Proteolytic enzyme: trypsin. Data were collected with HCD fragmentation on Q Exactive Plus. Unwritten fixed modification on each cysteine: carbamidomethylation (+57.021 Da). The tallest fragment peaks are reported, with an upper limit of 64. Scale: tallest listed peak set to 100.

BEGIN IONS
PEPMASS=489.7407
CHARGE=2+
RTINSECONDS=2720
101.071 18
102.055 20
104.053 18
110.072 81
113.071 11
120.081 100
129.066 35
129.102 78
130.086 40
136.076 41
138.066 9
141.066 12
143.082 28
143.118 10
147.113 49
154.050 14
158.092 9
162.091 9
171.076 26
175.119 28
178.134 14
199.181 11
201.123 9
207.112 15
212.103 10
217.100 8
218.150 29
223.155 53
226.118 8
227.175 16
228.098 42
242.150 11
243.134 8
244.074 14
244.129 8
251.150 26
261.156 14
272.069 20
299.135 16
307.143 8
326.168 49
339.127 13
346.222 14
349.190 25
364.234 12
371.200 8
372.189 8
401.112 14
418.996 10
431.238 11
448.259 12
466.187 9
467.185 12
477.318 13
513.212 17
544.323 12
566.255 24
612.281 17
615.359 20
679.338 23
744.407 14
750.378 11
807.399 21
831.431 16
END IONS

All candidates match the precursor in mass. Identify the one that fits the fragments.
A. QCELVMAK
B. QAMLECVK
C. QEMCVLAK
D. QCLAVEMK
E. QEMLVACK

QCELVMAK, option A. Ion types: b and y; matched: 4 for A, 1 for B, 2 for C, 1 for D and 2 for E.

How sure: very high, 99%
Interpreted peaks:
y1-H2O: 129.102
y1: 147.113
y1-NH3: 130.086
y2: 218.150
y3: 349.190
imm(E): 102.055
b2-NH3: 272.069
imm(M): 104.053
a1: 101.071
b4-H2O: 513.212
b5-H2O: 612.281
b3-NH3: 401.112
y4: 448.259
y5-NH3: 544.323
y4-NH3: 431.238
y2-NH3: 201.123